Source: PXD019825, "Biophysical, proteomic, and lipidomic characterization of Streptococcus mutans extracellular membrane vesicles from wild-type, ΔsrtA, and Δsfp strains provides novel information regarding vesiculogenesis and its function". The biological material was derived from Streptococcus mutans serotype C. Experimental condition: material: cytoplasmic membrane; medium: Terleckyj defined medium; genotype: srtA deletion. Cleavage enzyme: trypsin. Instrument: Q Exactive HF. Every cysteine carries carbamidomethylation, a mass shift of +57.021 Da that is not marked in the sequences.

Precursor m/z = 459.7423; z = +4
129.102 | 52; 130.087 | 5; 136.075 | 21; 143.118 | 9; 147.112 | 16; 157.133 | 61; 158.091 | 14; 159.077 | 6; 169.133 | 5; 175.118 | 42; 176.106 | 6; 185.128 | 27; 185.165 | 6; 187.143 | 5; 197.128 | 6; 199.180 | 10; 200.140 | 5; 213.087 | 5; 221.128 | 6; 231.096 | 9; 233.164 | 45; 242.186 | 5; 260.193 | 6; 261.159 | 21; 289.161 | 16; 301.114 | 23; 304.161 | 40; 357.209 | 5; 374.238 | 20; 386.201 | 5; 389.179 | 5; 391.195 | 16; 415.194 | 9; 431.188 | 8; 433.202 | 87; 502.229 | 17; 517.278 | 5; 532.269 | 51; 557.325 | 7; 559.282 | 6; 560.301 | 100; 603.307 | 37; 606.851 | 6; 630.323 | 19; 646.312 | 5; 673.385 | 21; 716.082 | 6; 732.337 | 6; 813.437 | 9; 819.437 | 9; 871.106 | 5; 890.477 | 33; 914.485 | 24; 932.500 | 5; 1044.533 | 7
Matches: {"FLKPGFEAITEAVEER": "99%"}
Precursor error: -3.5 ppm
Matched intensity: 41%
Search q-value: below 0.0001
Protein: Fructose-bisphosphate aldolase (IGS65_008215, A0AAX1K1L9)
Protein positions: 268-283
Species: Streptococcus mutans
Order not fixed by the main ion series: F1-L2, K3-E7, I9-E11
Ions assigned:
158.091 → y1-NH3
175.118 → y1
233.164 → a2
261.159 → b2
304.161 → y2
415.194 → y3-H2O
431.188 → int. PGFE
433.202 → y3
502.229 → int. PGFEA
532.269 → y4
603.307 → y5
819.437 → b7
890.477 → b8